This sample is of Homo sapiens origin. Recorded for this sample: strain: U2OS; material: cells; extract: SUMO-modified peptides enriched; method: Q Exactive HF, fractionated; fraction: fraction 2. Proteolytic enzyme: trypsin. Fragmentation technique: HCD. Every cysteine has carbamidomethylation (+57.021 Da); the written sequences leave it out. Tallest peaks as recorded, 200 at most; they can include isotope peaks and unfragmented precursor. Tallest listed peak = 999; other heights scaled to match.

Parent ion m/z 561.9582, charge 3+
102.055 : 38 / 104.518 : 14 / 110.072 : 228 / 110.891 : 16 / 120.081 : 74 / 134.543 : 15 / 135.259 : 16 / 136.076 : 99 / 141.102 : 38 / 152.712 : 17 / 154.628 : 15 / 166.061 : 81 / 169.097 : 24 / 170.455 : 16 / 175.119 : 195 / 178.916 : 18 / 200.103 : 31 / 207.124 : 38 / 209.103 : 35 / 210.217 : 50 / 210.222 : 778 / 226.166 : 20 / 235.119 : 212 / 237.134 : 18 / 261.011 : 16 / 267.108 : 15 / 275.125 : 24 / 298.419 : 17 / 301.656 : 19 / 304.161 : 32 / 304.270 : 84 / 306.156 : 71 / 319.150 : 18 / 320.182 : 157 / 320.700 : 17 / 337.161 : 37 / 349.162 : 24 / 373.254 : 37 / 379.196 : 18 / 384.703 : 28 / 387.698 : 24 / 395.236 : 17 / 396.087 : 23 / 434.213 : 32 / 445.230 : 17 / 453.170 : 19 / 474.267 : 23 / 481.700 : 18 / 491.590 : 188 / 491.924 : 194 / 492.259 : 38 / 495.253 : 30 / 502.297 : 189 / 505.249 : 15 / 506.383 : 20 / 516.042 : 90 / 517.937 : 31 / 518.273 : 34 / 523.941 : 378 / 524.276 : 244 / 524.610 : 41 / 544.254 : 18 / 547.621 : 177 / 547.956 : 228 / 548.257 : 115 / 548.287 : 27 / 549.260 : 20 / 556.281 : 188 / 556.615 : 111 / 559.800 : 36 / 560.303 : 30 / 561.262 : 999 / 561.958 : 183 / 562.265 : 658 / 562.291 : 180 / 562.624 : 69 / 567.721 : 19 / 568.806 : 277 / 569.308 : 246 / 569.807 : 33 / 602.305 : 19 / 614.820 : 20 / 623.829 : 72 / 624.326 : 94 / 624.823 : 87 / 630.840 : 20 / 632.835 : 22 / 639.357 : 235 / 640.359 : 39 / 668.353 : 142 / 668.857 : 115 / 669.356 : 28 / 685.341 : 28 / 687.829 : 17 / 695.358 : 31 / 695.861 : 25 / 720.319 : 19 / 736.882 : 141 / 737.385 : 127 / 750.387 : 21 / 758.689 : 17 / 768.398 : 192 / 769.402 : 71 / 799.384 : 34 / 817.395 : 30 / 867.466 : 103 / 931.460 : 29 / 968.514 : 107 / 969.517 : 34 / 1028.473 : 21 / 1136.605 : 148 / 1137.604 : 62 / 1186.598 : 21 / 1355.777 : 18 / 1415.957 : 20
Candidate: [Carbamyl]-APHAQPATVEHEVVR
P(correct): 99%
Modified residues: carbamylation on the N-terminus; Formula: C72H114N24O23; Calculated monoisotopic mass: 1682.8489 Da; Precursor mass error: +2.3 ppm; Share of listed intensity explained: 58%; Backbone bonds with an ion: 12 of 14; Precursor neutral mass: 1682.853 Da
Annotated peaks: 102.055 [imm(E)], 110.072 [imm(H)], 141.102 [internal-PA-28], 169.097 [internal-PA], 175.119 [y1], 200.103 [internal-AQ], 207.124 [internal-PH-28], 209.103 [internal-HA], 235.119 [internal-PH], 267.108 [internal-EH], 306.156 [internal-PHA], 320.182 [y5^2], 337.161 [internal-HAQ], 349.162 [b3], 373.254 [y3], 384.703 [y6^2], 434.213 [internal-PHAQ], 491.590 [y13^3], 491.924 [y13^3 isotope], 492.259 [y13^3 2nd isotope], 502.297 [y4], 523.941 [y14^3], 524.276 [y14^3 isotope], 524.610 [y14^3 2nd isotope], 548.257 [b5], 549.260 [b5 isotope], 556.281 [prec-17^3], 556.615 [prec-17^3 isotope], 559.800 [y10-18^2], 560.303 [y10-18^2 isotope], 561.958 [prec^3], 562.291 [prec^3 isotope], 562.624 [prec^3 2nd isotope], 568.806 [y10^2], 569.308 [y10^2 isotope], 569.807 [y10^2 2nd isotope], 602.305 [internal-PHAQPA], 623.829 [y11-18^2], 624.326 [y11-17^2], 624.823 [y11-17^2 isotope], 632.835 [y11^2], 639.357 [y5], 640.359 [y5 isotope], 668.353 [y12^2], 668.857 [y12^2 isotope], 669.356 [y12^2 2nd isotope], 736.882 [y13^2], 737.385 [y13^2 isotope], 750.387 [y6-18], 768.398 [y6], 769.402 [y6 isotope], 799.384 [b8-18], 817.395 [b8], 867.466 [y7], 968.514 [y8], 969.517 [y8 isotope], 1028.473 [b10-17], 1136.605 [y10], 1137.604 [y10 isotope]